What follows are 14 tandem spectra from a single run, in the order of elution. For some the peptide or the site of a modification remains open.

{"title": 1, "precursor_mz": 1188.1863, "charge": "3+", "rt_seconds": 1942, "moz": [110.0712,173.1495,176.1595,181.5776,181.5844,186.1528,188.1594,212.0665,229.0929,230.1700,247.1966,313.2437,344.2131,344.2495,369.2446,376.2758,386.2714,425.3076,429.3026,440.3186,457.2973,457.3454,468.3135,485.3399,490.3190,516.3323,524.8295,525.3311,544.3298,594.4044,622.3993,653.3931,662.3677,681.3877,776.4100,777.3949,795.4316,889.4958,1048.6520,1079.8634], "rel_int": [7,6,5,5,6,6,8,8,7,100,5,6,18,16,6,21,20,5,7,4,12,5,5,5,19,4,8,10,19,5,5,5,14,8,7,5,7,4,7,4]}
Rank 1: (+229.16)-RVHS(+79.97)NSS(+79.97)NY(+79.97)NNNNNNNSDSNNK(+229.16)K(+229.16)
Certainty: 0.05
Alternative assignments: (+229.16)-RVHS(+79.97)NS(+79.97)S(+79.97)NYNNNNNNNSDSNNK(+229.16)K(+229.16) (0.05); (+229.16)-RVHS(+79.97)NSS(+79.97)NYNNNNNNNS(+79.97)DSNNK(+229.16)K(+229.16) (0.05); (+229.16)-RVHS(+79.97)NSSNY(+79.97)NNNNNNNS(+79.97)DSNNK(+229.16)K(+229.16) (0.05)
Localization is not certain.
Peak labels (best match): {"110.07": "imm(H)", "230.17": "intact tag", "376.28": "y1", "386.27": "b1", "457.35": "a2", "468.31": "b2-NH3", "485.34": "b2", "524.83": "y5 2+", "525.33": "y5 2+ isotope", "594.40": "a3", "622.40": "b3", "1048.65": "y5"}

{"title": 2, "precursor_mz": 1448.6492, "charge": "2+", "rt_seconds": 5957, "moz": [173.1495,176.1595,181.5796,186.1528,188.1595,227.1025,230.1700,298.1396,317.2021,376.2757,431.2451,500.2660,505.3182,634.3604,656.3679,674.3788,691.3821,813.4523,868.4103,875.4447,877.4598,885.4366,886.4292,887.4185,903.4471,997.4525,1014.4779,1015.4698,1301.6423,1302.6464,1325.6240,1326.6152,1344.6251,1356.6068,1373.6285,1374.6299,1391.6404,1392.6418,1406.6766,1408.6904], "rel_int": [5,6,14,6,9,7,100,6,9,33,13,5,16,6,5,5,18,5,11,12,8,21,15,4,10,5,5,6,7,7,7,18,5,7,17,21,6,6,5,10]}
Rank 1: (+229.16)-SNSRNDEMLDP(+15.99)EAS(+79.97)FWGEEK(+229.16) selected as M+1
Certainty: 0.55
Alternative assignments: (+229.16)-SNSRNDEMLDPEAS(+79.97)FW(+15.99)GEEK(+229.16) selected as M+1 (0.45)
Localization is not certain.
Peak labels (best match): {"230.17": "intact tag", "317.20": "b1", "376.28": "y1", "431.25": "b2", "500.27": "b3-H2O", "505.32": "y2", "634.36": "y3", "656.37": "b4-H2O", "674.38": "b4", "691.38": "y4", "877.46": "y5", "885.44": "b6-H2O", "886.43": "b6-NH3", "903.45": "b6", "1014.48": "b7-H2O", "1015.47": "b7-NH3", "1373.63": "b10-H2O", "1374.63": "b10-H2O isotope", "1391.64": "b10", "1392.64": "b10 isotope", "1406.68": "y10-H3PO4"}

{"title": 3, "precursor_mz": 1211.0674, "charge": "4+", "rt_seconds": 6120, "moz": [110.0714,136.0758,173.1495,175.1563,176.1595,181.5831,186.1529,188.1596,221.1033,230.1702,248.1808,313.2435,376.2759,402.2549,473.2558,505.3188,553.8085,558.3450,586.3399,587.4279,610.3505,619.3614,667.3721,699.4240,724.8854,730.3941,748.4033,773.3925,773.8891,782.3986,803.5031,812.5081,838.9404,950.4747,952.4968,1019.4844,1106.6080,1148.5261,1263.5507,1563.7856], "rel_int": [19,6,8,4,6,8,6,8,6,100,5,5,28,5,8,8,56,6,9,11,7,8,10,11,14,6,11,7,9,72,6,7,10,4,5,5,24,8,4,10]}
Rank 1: (+229.16)-K(+229.16)SETSDINDDLINVDM(+15.99)HEFSNNEK(+229.16)DES(+79.97)SDENEK(+229.16) selected as M+1
Certainty: 0.80
Alternative assignments: (+229.16)-K(+229.16)SETSDINDDLINVDM(+15.99)HEFSNNEK(+229.16)DESS(+79.97)DENEK(+229.16) selected as M+1 (0.15)
Localization is not certain.
Peak labels (best match): {"110.07": "imm(H)", "230.17": "intact tag", "376.28": "y1", "402.25": "b3 2+", "505.32": "y2", "553.81": "b6 2+", "587.43": "b1", "610.35": "b7 2+", "619.36": "y3", "667.37": "b8 2+", "724.89": "b9 2+", "730.39": "y4-H2O", "748.40": "y4", "773.39": "b10-H2O 2+", "773.89": "b10-NH3 2+", "782.40": "b10 2+", "803.50": "b3", "838.94": "b11 2+", "952.50": "b13 2+", "1019.48": "y7-H3PO4", "1106.61": "b6", "1148.53": "y8-H3PO4", "1263.55": "y9-H3PO4", "1563.79": "b10"}

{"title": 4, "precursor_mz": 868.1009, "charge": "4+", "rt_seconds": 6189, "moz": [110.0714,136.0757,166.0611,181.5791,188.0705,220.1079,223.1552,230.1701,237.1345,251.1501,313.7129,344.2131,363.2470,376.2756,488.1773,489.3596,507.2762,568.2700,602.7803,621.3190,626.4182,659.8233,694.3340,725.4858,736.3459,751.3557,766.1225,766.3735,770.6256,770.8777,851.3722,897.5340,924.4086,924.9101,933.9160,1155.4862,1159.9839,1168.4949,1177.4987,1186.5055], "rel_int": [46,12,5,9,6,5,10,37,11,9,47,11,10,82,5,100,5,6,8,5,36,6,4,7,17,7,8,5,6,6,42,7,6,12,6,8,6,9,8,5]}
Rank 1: (+229.16)-NYNDDQRS(+79.97)LS(+79.97)NYS(+79.97)DTS(+79.97)YGDVHLK(+229.16)
Certainty: 0.05
Alternative assignments: (+229.16)-NYNDDQRS(+79.97)LS(+79.97)NYS(+79.97)DT(+79.97)SYGDVHLK(+229.16) (0.05); (+229.16)-NYNDDQRS(+79.97)LSNYS(+79.97)DT(+79.97)S(+79.97)YGDVHLK(+229.16) (0.05); (+229.16)-NYNDDQRS(+79.97)LS(+79.97)NYS(+79.97)DTSY(+79.97)GDVHLK(+229.16) (0.05)
Localization is not certain.
Peak labels (best match): {"110.07": "imm(H)", "136.08": "imm(Y)", "223.16": "int. HL-CO", "230.17": "intact tag", "237.13": "int. VH", "251.15": "int. HL", "313.71": "y3 2+", "344.21": "b1", "363.25": "y4 2+", "376.28": "y1", "489.36": "y2", "507.28": "b2", "568.27": "b7 2+", "602.78": "b8-H3PO4 2+", "621.32": "b3", "626.42": "y3", "725.49": "y4", "736.35": "b4", "851.37": "b5", "897.53": "y6"}

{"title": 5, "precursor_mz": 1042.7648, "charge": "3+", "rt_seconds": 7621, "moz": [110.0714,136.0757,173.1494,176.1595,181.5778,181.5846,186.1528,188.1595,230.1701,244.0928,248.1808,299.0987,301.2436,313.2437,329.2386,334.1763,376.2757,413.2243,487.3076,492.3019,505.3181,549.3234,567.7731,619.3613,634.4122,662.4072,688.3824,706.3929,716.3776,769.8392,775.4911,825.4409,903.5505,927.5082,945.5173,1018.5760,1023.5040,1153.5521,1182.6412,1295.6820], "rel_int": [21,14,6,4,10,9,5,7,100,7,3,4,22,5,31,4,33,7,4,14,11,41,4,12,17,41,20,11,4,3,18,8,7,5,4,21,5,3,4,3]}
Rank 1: (+229.16)-VYGILQDYNSDS(+79.97)NES(+79.97)EHS(+79.97)NEK(+229.16)
Certainty: 0.35
Alternative assignments: (+229.16)-VYGILQDYNS(+79.97)DSNES(+79.97)EHS(+79.97)NEK(+229.16) (0.30); (+229.16)-VYGILQDYNS(+79.97)DS(+79.97)NESEHS(+79.97)NEK(+229.16) (0.25)
Localization is not certain.
Peak labels (best match): {"110.07": "imm(H)", "136.08": "imm(Y)", "230.17": "intact tag", "244.09": "int. QD", "301.24": "a1", "329.24": "b1", "334.18": "int. YGI", "376.28": "y1", "413.22": "y5-H3PO4 2+", "487.31": "y2-H2O", "492.30": "b2", "505.32": "y2", "549.32": "b3", "619.36": "y3", "634.41": "a4", "662.41": "b4", "688.38": "y4-H3PO4", "775.49": "b5", "825.44": "y5-H3PO4", "903.55": "b6", "1018.58": "b7", "1295.68": "b9"}

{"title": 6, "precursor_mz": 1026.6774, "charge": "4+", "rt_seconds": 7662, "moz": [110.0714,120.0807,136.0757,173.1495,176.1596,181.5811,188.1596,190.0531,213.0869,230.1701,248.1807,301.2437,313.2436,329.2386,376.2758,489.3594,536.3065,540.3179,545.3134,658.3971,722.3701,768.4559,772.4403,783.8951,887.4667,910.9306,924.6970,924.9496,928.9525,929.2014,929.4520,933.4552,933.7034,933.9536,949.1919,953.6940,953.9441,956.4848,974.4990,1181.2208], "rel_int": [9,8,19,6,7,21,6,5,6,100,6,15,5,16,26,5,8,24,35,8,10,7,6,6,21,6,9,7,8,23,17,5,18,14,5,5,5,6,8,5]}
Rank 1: (+229.16)-VTDLNDSYS(+79.97)FLNS(+79.97)S(+79.97)RS(+79.97)SDEENDK(+229.16)GEC(+57.02)K(+229.16)
Certainty: 0.10
Alternative assignments: (+229.16)-VTDLNDSYS(+79.97)FLNSS(+79.97)RS(+79.97)S(+79.97)DEENDK(+229.16)GEC(+57.02)K(+229.16) (0.10); (+229.16)-VTDLNDSYS(+79.97)FLNS(+79.97)SRS(+79.97)S(+79.97)DEENDK(+229.16)GEC(+57.02)K(+229.16) (0.10); (+229.16)-VTDLNDSYS(+79.97)FLNS(+79.97)S(+79.97)RSS(+79.97)DEENDK(+229.16)GEC(+57.02)K(+229.16) (0.10)
Localization is not certain.
Peak labels (best match): {"120.08": "imm(F)", "136.08": "imm(Y)", "230.17": "intact tag", "301.24": "a1", "329.24": "b1", "376.28": "y1", "536.31": "y2", "540.32": "y5 2+", "545.31": "b3", "658.40": "b4", "722.37": "y4", "772.44": "b5", "783.90": "y9 2+", "887.47": "b6", "956.48": "b7-H2O", "974.50": "b7"}

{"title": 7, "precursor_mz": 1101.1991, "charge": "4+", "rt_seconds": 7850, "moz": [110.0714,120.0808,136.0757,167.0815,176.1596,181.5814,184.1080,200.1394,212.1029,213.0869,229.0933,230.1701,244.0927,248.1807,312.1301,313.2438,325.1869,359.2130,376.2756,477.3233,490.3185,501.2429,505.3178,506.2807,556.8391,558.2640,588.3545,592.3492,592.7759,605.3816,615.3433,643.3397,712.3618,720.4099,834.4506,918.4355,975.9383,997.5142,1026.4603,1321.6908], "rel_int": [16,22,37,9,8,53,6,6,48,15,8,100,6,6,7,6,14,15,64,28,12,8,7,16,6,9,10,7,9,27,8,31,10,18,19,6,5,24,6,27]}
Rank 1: (+229.16)-EFHS(+79.97)S(+79.97)HT(+79.97)NS(+79.97)ITNGYTDTFNNTYPNIYNDQTK(+229.16)
Certainty: 0.10
Alternative assignments: (+229.16)-EFHS(+79.97)S(+79.97)HTNS(+79.97)IT(+79.97)NGYTDTFNNTYPNIYNDQTK(+229.16) (0.10); (+229.16)-EFHS(+79.97)S(+79.97)HT(+79.97)NSIT(+79.97)NGYTDTFNNTYPNIYNDQTK(+229.16) (0.05)
Localization is not certain.
Peak labels (best match): {"110.07": "imm(H)", "120.08": "imm(F)", "136.08": "imm(Y)", "184.11": "int. PN-CO", "212.10": "int. PN", "229.09": "int. NN", "230.17": "intact tag", "244.09": "int. DQ", "325.19": "int. PNI", "359.21": "b1", "376.28": "y1", "477.32": "y2", "506.28": "b2", "588.35": "y3-NH3", "605.38": "y3", "615.34": "a3", "643.34": "b3", "712.36": "b4-H3PO4", "720.41": "y4", "834.45": "y5", "997.51": "y6", "1321.69": "y9"}

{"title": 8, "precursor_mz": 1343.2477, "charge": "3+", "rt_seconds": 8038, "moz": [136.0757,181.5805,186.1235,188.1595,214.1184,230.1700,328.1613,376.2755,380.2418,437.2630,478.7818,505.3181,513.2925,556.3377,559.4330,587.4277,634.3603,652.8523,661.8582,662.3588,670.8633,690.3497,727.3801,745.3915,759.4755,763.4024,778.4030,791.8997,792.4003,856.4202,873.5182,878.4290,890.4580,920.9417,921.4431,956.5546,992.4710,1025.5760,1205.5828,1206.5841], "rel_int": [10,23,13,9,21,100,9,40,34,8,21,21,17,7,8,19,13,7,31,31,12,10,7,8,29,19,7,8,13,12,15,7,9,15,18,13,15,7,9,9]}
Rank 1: (+229.16)-K(+229.16)GDNT(+79.97)S(+79.97)LS(+79.97)DMEEEYVNVNVNVNDEEEK(+229.16)
Certainty: 0.50
Alternative assignments: (+229.16)-K(+229.16)GDNT(+79.97)SLS(+79.97)DMEEEY(+79.97)VNVNVNVNDEEEK(+229.16) (0.20); (+229.16)-K(+229.16)GDNT(+79.97)S(+79.97)LSDMEEEY(+79.97)VNVNVNVNDEEEK(+229.16) (0.15)
Localization is not certain.
Peak labels (best match): {"136.08": "imm(Y)", "186.12": "int. VN-CO", "214.12": "int. VN", "230.17": "intact tag", "328.16": "int. NVN", "376.28": "y1", "380.24": "b3 2+", "437.26": "b4 2+", "478.78": "b5-H3PO4 2+", "505.32": "y2", "559.43": "a1", "587.43": "b1", "634.36": "y3", "745.39": "y4-H2O", "759.48": "b3", "763.40": "y4", "873.52": "b4", "878.43": "y5", "956.55": "b5-H3PO4", "992.47": "y6", "1205.58": "y8", "1206.58": "y8 isotope"}

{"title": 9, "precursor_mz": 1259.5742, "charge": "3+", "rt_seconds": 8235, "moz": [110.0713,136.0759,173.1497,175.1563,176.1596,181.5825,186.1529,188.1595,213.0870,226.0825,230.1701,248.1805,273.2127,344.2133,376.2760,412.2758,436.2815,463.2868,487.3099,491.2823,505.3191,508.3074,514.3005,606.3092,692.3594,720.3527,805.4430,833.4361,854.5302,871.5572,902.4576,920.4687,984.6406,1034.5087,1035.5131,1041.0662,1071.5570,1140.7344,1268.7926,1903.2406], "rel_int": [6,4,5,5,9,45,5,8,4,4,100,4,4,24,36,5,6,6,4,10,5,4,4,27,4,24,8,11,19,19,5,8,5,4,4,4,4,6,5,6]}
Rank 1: (+229.16)-NFDNLSNS(+79.97)NS(+79.97)QIT(+79.97)EMTNEQGVIPLREK(+229.16)
Certainty: 0.35
Alternative assignments: (+229.16)-NFDNLSNS(+79.97)NS(+79.97)QITEMT(+79.97)NEQGVIPLREK(+229.16) (0.30); (+229.16)-NFDNLSNS(+79.97)NSQIT(+79.97)EMT(+79.97)NEQGVIPLREK(+229.16) (0.20); (+229.16)-NFDNLSNSNS(+79.97)QIT(+79.97)EMT(+79.97)NEQGVIPLREK(+229.16) (0.10)
Localization is not certain.
Peak labels (best match): {"230.17": "intact tag", "344.21": "b1", "376.28": "y1", "436.28": "y5 2+", "463.29": "a2", "487.31": "y2-H2O", "491.28": "b2", "505.32": "y2", "606.31": "b3", "692.36": "a4", "720.35": "b4", "805.44": "a5", "833.44": "b5", "854.53": "y5-NH3", "871.56": "y5", "902.46": "b6-H2O", "920.47": "b6", "984.64": "y6", "1034.51": "b7", "1035.51": "b7 isotope", "1140.73": "y8", "1268.79": "y9"}

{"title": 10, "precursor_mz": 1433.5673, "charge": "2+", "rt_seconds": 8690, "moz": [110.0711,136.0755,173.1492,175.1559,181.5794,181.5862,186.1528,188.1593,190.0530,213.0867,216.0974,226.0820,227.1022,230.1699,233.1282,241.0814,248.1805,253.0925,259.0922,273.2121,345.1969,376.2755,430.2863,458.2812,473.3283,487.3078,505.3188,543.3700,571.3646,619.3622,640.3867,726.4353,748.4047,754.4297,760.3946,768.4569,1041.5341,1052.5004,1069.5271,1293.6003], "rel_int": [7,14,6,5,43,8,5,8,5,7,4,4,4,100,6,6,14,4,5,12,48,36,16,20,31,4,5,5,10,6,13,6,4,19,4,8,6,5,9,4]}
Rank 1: (+229.16)-DILS(+79.97)NPFTTS(+79.97)S(+79.97)Y(+79.97)NEENEK(+229.16)
Certainty: 0.15
Alternative assignments: (+229.16)-DILS(+79.97)NPFT(+79.97)TS(+79.97)S(+79.97)YNEENEK(+229.16) (0.10); (+229.16)-DILS(+79.97)NPFTT(+79.97)S(+79.97)S(+79.97)YNEENEK(+229.16) (0.10); (+229.16)-DILS(+79.97)NPFT(+79.97)TSS(+79.97)Y(+79.97)NEENEK(+229.16) (0.10)
Localization is not certain.
Peak labels (best match): {"136.08": "imm(Y)", "230.17": "intact tag", "345.20": "b1", "376.28": "y1", "430.29": "a2", "458.28": "b2", "487.31": "y2-H2O", "505.32": "y2", "543.37": "a3", "571.36": "b3", "619.36": "y3", "640.39": "b4-H3PO4", "748.40": "y4", "754.43": "b5-H3PO4"}

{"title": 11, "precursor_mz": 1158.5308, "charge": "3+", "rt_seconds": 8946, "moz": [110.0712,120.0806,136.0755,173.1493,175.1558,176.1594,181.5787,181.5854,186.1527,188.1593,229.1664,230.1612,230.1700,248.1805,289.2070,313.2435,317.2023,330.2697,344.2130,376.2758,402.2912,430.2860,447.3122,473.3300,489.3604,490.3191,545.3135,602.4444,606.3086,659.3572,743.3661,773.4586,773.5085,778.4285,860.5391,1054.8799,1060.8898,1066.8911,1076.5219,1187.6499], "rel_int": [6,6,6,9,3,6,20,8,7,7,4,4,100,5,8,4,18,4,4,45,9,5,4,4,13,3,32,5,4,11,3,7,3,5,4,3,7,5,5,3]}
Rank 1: (+229.16)-SLDNFS(+79.97)SNLFDS(+79.97)DK(+229.16)ES(+79.97)ESGNIIK(+229.16)
Certainty: 0.50
Alternative assignments: (+229.16)-SLDNFSS(+79.97)NLFDS(+79.97)DK(+229.16)ES(+79.97)ESGNIIK(+229.16) (0.35)
Localization is not certain.
Peak labels (best match): {"120.08": "imm(F)", "230.17": "intact tag", "289.21": "a1", "317.20": "b1", "376.28": "y1", "402.29": "a2", "430.29": "b2", "489.36": "y2", "545.31": "b3", "602.44": "y3", "659.36": "b4", "773.51": "y5", "860.54": "y6", "1076.52": "b8-H3PO4", "1187.65": "y9-H3PO4"}

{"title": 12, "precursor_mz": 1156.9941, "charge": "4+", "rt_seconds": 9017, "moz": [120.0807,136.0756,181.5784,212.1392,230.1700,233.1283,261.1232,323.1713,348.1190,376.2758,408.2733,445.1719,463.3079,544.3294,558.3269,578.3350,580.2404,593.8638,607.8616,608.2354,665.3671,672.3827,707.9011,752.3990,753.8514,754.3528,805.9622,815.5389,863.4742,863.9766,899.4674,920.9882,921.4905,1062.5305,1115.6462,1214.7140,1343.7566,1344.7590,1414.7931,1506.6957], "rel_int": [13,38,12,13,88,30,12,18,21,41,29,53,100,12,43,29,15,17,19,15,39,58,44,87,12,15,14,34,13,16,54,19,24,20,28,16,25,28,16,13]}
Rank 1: (+229.16)-LK(+229.16)DEGNVEALT(+79.97)DDGEEGS(+79.97)IDEADPYS(+79.97)DYFSSDSK(+229.16)
Certainty: 0.90
Peak labels: {"120.08": "imm(F)", "136.08": "imm(Y)", "230.17": "intact tag", "233.13": "int. PY-CO", "261.12": "int. PY", "376.28": "y1", "408.27": "b3 2+", "463.31": "y2", "558.33": "b6 2+", "578.34": "y3", "607.86": "b7 2+", "665.37": "y4", "672.38": "b8 2+", "707.90": "b9 2+", "752.40": "y5", "753.85": "y11-H3PO4 2+", "754.35": "y11-H3PO4 2+ isotope", "805.96": "b11-H3PO4 2+", "815.54": "b3", "863.47": "b12-H3PO4 2+", "863.98": "b12-H3PO4 2+ isotope", "899.47": "y6", "920.99": "b13-H3PO4 2+", "921.49": "b13-H3PO4 2+ isotope", "1062.53": "y7", "1115.65": "b6", "1214.71": "b7", "1343.76": "b8", "1344.76": "b8 isotope", "1414.79": "b9", "1506.70": "y11-H3PO4"}

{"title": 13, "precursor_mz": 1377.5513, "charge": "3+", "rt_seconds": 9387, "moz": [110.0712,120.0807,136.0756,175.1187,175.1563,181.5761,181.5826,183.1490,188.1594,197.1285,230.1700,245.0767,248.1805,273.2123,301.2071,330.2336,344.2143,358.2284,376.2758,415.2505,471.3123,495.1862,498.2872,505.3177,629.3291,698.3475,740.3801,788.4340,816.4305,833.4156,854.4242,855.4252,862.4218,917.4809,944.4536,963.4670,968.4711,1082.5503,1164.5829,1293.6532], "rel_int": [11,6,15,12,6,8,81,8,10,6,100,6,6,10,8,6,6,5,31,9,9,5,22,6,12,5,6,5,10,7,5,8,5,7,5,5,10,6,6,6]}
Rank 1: no reliable match

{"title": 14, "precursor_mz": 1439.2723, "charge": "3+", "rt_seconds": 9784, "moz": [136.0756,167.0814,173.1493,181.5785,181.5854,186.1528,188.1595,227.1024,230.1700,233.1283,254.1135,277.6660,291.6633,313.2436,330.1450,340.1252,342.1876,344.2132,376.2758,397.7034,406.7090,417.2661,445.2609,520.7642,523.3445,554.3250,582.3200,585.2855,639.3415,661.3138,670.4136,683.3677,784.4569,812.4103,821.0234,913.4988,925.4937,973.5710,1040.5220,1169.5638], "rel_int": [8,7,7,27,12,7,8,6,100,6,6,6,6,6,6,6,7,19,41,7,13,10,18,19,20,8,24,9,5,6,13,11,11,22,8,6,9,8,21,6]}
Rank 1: (+229.16)-NTHTELDETS(+79.97)IQNNLDS(+79.97)PYDDDS(+79.97)ESLENFFK(+229.16)
Certainty: 0.10
Alternative assignments: (+229.16)-NTHTELDETS(+79.97)IQNNLDS(+79.97)PYDDDSES(+79.97)LENFFK(+229.16) (0.10); (+229.16)-NTHTELDETSIQNNLDS(+79.97)PYDDDS(+79.97)ES(+79.97)LENFFK(+229.16) (0.10); (+229.16)-NTHTELDET(+79.97)SIQNNLDS(+79.97)PYDDDS(+79.97)ESLENFFK(+229.16) (0.10)
Localization is not certain.
Peak labels (best match): {"136.08": "imm(Y)", "230.17": "intact tag", "291.66": "b3 2+", "342.19": "b4 2+", "344.21": "b1", "376.28": "y1", "397.70": "b5-H2O 2+", "406.71": "b5 2+", "417.27": "a2", "445.26": "b2", "520.76": "b7 2+", "523.34": "y2", "554.33": "a3", "582.32": "b3", "585.29": "b8 2+", "670.41": "y3", "683.37": "b4", "784.46": "y4", "812.41": "b5", "913.50": "y5", "925.49": "b6", "1040.52": "b7", "1169.56": "b8"}

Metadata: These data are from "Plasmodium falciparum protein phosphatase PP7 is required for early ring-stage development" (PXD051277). Sample from Plasmodium falciparum 3D7. Experimental condition: strain: 3D7 DiCre PP7-HA:loxP; material: schizonts (saponin-lysed parasite pellet); medium: RPMI 1640 with Albumax II in human erythrocytes; extract: SMOAC phosphopeptide enrichment, basic reversed-phase fractionation; tmt channels: vehicle (DMSO) vs rapamycin-induced PP7 disruption, 5 each; fraction: fraction 4. Enzymatic digestion was performed using trypsin. Instrument: Orbitrap Eclipse (fragmentation by HCD).